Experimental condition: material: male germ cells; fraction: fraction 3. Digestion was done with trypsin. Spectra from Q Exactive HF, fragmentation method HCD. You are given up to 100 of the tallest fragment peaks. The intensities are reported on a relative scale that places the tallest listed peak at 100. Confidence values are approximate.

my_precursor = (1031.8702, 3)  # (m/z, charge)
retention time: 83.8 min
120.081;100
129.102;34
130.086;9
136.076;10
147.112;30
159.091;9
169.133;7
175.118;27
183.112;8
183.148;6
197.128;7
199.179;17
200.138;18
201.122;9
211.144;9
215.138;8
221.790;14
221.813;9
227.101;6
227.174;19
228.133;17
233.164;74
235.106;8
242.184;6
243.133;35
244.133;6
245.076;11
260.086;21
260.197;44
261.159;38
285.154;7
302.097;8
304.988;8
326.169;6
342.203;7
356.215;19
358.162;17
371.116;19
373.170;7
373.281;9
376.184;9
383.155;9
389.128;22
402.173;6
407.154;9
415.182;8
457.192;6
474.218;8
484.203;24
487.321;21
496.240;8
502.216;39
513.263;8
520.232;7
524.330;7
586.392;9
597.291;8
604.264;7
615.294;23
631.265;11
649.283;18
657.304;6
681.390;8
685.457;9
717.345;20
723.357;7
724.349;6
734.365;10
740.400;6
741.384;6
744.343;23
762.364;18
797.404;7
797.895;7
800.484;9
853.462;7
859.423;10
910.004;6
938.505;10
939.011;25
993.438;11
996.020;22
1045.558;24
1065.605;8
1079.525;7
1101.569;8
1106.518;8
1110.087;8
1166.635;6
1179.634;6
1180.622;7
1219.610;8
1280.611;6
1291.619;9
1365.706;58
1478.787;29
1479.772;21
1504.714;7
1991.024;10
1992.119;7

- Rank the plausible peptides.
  {"LFSGDELLEVN[Deamidated]GINLLGENHQDVVNILK": 0.95}

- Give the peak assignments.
  120.081: Imm-F, 129.102: y1-H2O, 130.086: y1-NH3, 147.112: y1, 199.179: internal LL-CO, 200.138: internal IN-CO, 215.138: internal EL-CO, 227.174: internal LL, 228.133: internal IN, 233.164: a2, 235.106: internal FS, 242.184: y2-H2O, 243.133: internal EL, 245.076: internal DE, 260.086: internal SGD, 260.197: y2, 261.159: b2, 285.154: internal GIN, 302.097: internal GDE, 342.203: internal LEV, 356.215: internal ELL, 358.162: internal DEL, 373.281: y3, 389.128: internal SGDE, 407.154: internal FSGD, 415.182: internal GDEL, 487.321: y4, 520.232: b5, 586.392: y5, 631.265: b6-H2O, 649.283: b6, 685.457: y6, 734.365: a7, 744.343: b7-H2O, 762.364: b7, 800.484: y7, 853.462: y15++, 910.004: y16++, 938.505: y17++, 996.020: y18++, 1045.558: y19++, 1065.605: y9, 1101.569: y20-NH3++, 1110.087: y20++, 1166.635: y21++, 1179.634: y10, 1365.706: y12, 1478.787: y13, 1991.024: y18

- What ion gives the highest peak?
  The peak at m/z 120.081 is the ion Imm-F, which here means the immonium ion of phenylalanine.

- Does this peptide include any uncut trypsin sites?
  None present.

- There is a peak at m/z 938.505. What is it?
  The identity of the m/z 938.505 peak is y17++: the last 17 residues (GINLLGENHQDVVNILK), charge 2+.